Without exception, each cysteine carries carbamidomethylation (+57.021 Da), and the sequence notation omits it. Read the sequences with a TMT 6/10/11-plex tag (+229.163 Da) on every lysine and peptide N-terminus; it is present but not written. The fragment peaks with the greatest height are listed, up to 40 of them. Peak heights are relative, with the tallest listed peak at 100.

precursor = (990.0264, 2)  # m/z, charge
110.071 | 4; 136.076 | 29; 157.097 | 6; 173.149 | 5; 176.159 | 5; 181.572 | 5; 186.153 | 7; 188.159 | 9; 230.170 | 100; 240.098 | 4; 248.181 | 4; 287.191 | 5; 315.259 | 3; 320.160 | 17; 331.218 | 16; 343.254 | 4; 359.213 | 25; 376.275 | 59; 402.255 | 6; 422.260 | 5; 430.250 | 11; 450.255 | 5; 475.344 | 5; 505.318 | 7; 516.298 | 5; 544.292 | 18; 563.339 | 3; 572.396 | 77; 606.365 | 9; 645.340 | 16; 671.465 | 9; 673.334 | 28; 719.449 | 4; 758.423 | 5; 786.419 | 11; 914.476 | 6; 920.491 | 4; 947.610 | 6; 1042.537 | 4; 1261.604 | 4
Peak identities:
- whole tag, 230.170
- a1, 331.218
- b1, 359.213
- y1, 376.275
- a2, 402.255
- b2, 430.250
- y2, 505.318
- a3, 516.298
- b3, 544.292
- y3, 606.365
- a4, 645.340
- b4, 673.334
- y4, 719.449
- a5, 758.423
- b5, 786.419
- b6, 914.476
- y5-NH3, 920.491
- b7, 1042.537
Possible identities:
#1 EANELQQW[Dioxidation]ITEK (90%)
Calculated mass: 1978.0413 Da
Protein: Spectrin alpha chain, non-erythrocytic 1 (Sptan1, P16546)
Location: 1099-1110

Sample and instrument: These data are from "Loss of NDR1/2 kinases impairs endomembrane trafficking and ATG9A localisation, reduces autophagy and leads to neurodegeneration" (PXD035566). Sample from Mus musculus. Conditions of this sample: strain: C57BL/6J background; material: hippocampus; time: postnatal day 20; extract: total proteome (phospho-enrichment flow-through), high-pH reversed-phase fraction; tmt mix: 5 control and 5 Ndr1/2 double knockout hippocampi; fraction: high-pH fraction 4. Peptides were produced with trypsin as the protease. MS instrument: Orbitrap Eclipse | fragmentation: HCD.